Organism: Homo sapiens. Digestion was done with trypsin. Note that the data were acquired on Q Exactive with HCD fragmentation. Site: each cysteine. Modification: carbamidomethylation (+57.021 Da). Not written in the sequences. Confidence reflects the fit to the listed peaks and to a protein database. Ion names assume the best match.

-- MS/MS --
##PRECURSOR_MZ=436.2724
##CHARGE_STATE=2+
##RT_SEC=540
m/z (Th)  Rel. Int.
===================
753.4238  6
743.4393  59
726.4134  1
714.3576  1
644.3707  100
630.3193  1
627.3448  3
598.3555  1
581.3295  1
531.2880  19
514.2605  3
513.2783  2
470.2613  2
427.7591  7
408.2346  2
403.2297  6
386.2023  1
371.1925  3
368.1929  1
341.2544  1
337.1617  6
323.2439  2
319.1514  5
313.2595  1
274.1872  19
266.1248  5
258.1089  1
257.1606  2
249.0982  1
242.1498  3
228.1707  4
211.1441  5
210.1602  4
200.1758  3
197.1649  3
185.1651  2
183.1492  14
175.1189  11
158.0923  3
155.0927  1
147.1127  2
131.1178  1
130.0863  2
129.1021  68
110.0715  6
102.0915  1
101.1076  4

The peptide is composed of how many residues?
A total of 7 residues.

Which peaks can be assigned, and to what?
y_1 +R 175.1189
y_2 +V 274.1872
y_3 +E 403.2297
y_4 +Q 531.2880
y_5 +L 644.3707
y_6 +V 743.4393
b_2 +KV 228.1707
b_3 +L 341.2544
b_5 +QE 598.3555
y_1-NH3 158.0923
y_2-NH3 257.1606
y_3-NH3 386.2023
y_4-H2O 513.2783
y_4-NH3 514.2605
y_5-NH3 627.3448
y_6-NH3 726.4134
b_2-H2O 210.1602
b_2-NH3 211.1441
b_3-H2O 323.2439
b_5-NH3 581.3295
a_1 101.1076
a_2 200.1758
a_3 313.2595
precursor-NH3++ 427.7591
internal LQ 242.1498
internal QE 258.1089
internal LQE 371.1925
internal VLQE 470.2613

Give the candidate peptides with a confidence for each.
KVLQEVR
Confidence: near certain
Next best: none

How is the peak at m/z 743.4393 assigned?
m/z 743.4393 is labelled y_6, which refers to the last 6 residues (VLQEVR), charge 1+.